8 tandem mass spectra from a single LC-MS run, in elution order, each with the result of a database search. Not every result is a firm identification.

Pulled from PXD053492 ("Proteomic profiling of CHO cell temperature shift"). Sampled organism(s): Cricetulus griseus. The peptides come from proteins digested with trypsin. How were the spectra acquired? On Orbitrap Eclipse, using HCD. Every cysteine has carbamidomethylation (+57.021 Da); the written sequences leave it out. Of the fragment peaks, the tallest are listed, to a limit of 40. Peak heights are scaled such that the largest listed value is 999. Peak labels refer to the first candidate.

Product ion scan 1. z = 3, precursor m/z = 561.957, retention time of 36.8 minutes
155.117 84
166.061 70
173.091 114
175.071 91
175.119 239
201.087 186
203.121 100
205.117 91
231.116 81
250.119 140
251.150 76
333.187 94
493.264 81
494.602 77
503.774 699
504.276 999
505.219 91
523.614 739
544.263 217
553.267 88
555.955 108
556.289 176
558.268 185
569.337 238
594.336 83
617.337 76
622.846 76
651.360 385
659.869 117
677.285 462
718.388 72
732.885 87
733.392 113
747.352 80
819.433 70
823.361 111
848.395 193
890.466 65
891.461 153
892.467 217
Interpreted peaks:
ion	m/z
y1	175.119
y5	569.337
y12²⁺	659.869
y13³⁺	494.602
y14³⁺	523.614
b10²⁺	558.268
y10-NH3²⁺	594.336
y11-NH3²⁺	622.846
y12-NH3²⁺	651.360
y13-NH3²⁺	732.885
a2	175.071
p-H2O³⁺	555.955
p-NH3³⁺	556.289
y13-NH3²⁺+i	733.392
Match: DSYGGPPRREPLPSR (prob. 0.40)
Neutral mass: 1682.849 Da

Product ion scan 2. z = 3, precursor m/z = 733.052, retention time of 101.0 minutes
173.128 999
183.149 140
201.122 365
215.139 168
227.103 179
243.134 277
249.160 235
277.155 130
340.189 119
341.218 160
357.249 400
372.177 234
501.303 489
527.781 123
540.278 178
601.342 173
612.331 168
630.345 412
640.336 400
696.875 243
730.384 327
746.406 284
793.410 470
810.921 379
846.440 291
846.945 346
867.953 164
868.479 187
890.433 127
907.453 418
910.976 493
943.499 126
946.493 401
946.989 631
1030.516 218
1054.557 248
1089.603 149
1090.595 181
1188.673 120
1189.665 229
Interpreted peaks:
ion	m/z
y6	601.342
y7	730.384
y9	943.499
y10	1030.516
b7	868.479
b9	1054.557
b9²⁺	527.781
Match: QLREEVLGELSNVEQAAGVR (prob. 0.90)
Chemical formula: C92H157N29O33
Neutral mass: 2196.134 Da
Order taken from the database: Q1-L7, G8-E9, N12-V13, Q15-R20

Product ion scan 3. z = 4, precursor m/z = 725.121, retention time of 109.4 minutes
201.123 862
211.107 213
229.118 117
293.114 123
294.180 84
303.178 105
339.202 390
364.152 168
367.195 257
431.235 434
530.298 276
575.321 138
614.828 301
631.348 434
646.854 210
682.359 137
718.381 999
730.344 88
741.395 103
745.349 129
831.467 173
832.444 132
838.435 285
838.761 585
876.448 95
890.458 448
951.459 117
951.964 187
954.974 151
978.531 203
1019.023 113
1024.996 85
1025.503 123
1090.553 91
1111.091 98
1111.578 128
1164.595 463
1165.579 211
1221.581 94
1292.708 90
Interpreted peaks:
ion	m/z
y2	303.178
y3	431.235
y4	530.298
y5	631.348
y6	718.381
y7	831.467
y8	978.531
y10	1164.595
y11	1292.708
y11²⁺	646.854
y16²⁺	954.974
y17²⁺	1019.023
y19²⁺	1111.091
y21³⁺	838.435
y23³⁺	890.458
b2	229.118
b19²⁺	1090.553
b2-H2O	211.107
b4-H2O	367.195
b7-H2O	730.344
b17-H2O²⁺	951.459
b17-NH3²⁺	951.964
b18-H2O²⁺	1024.996
b18-NH3²⁺	1025.503
a2	201.123
int(YE)	293.114
int(YEA)	364.152
Match: EVGVYEALKDDSWLKGEFISTVQQR (prob. 0.99)
Chemical formula: C130H201N33O42
Protein's organism: Cricetulus griseus
Neutral mass: 2896.455 Da
Order taken from the database: E1-V2, G3-V4, Y5-E6, A7-L8, D10-L14, G16-E17, Q24-R25

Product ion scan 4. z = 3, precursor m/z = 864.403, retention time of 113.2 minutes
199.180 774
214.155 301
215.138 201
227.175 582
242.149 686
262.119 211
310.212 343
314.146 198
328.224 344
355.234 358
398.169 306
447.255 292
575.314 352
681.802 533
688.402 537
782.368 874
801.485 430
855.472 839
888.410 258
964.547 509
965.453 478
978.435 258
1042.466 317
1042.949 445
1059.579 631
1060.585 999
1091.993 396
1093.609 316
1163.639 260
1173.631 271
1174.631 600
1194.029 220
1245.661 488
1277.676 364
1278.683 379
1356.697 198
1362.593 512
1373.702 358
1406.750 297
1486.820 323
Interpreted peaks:
ion	m/z
y8	965.453
y13	1362.593
y13²⁺	681.802
b7	888.410
Match: DDTKEWLIEVPGGADPMEDQFAK (prob. 0.60)
Neutral mass: 2590.187 Da
Another precursor seems to contribute: IITITGTQDQIQNAQYLLQNSVK, 3+, precursor 863.80. Ions: b2 227.175, b3 328.224, y4 447.255, y5 575.314, y6 688.402, y7 801.485, y8 964.547, y10 1163.639

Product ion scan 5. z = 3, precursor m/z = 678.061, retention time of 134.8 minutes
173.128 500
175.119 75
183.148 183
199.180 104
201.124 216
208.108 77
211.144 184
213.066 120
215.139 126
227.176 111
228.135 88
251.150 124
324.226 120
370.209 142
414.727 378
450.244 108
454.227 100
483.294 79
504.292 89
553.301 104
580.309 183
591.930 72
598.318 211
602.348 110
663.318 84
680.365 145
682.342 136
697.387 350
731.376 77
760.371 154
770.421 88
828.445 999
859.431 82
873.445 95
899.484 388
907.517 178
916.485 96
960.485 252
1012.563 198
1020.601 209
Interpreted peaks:
ion	m/z
y5	602.348
y7	828.445
y7²⁺	414.727
y8	899.484
y8²⁺	450.244
y9	1012.563
b5	598.318
b6	697.387
b8	907.517
b9	1020.601
b5-H2O	580.309
b6-NH3	680.365
a2	215.139
int(PL-CO)	183.148
int(LL-CO)	199.180
int(PL)	211.144
int(LL)	227.176
int(NL)	228.135
int(PLL)	324.226
int(PENL)	454.227
int(PENLV)	553.301
int(PENLVE)	682.342
Match: ELQNLVPLLLAPENLVEK (prob. 0.90)
Chemical formula: C93H158N22O28
Neutral mass: 2031.161 Da
Order taken from the database: E1-L5, P7-L8, P12-E13, N14-K18

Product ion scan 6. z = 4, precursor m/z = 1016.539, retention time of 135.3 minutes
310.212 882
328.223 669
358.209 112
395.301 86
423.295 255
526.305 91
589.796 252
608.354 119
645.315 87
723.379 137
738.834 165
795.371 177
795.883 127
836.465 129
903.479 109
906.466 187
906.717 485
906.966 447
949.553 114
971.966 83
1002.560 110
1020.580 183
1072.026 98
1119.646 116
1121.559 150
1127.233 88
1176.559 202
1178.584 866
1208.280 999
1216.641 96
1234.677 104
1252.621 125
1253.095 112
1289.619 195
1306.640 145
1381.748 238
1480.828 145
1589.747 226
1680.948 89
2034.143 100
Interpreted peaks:
ion	m/z
y3	358.209
y5	608.354
y6	723.379
y7	836.465
y8	949.553
y9	1020.580
y10	1119.646
y11	1234.677
y12	1381.748
y13	1480.828
y15	1680.948
y34³⁺	1208.280
b3	328.223
y9-H2O	1002.560
b3-H2O	310.212
b4-H2O	423.295
int(PPFLA)	526.305
Match: IITIPPFLAYGEEGDGKDIPGQASLVFDVALLDLHNPK (prob. 0.90)
Chemical formula: C188H292N44O56
Protein's organism: Cricetulus griseus
Neutral mass: 4062.127 Da
Order taken from the database: I1-T3, P5-A23, S24-L25, L34-H35, N36-K38
Another precursor seems to contribute: DKTISSSLAVVDLIDAIQPGCINYDLVK, 3+, precursor 1016.53. Ions: b9 903.479, y10 1178.584, b12 1216.641, y11 1306.640

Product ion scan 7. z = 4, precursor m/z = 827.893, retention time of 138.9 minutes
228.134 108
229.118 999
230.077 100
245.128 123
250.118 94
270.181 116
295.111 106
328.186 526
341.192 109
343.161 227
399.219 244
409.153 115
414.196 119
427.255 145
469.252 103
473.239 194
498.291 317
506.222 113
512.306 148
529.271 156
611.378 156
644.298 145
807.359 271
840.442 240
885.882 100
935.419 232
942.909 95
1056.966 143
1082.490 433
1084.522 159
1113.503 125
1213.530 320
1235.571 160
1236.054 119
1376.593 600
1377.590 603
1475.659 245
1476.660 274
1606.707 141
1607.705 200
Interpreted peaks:
ion	m/z
y3	341.192
y5	529.271
y6	644.298
y7	807.359
y8	935.419
y9	1082.490
y10	1213.530
y11	1376.593
y12	1475.659
y13	1606.707
b2	229.118
b3	328.186
b4	427.255
b5	498.291
b6	611.378
b8	840.442
int(IN)	228.134
int(ND)	230.077
int(PF)	245.128
int(VVA)	270.181
int(YM)	295.111
int(IND)	343.161
int(NYM)	409.153
int(AIND)	414.196
int(DPFI)	473.239
int(DLNY)	506.222
y11+i	1377.590
y12+i	1476.660
y13+i	1607.705
Match: VEVVAINDPFIDLNYMVYMFQYDSTHGK (prob. 0.95)
Chemical formula: C152H222N34O45S2
Neutral mass: 3307.543 Da
Order taken from the database: V1-E2, N7-D8, P9-Y15, S24-T25, H26-K28

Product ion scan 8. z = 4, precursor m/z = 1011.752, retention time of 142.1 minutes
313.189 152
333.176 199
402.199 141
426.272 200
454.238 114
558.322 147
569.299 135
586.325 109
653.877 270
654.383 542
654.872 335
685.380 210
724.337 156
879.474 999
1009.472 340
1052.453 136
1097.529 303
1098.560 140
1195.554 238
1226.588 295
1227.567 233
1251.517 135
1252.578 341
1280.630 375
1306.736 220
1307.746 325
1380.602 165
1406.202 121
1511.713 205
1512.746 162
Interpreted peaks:
ion	m/z
y7	879.474
y9	1097.529
y10	1226.588
y13	1511.713
b3	313.189
b4	426.272
b12	1280.630
Match: QALIPVDEDGLEPQVCVIELGGTVGDIESMPFIEAFR (prob. 0.60)
Neutral mass: 4042.979 Da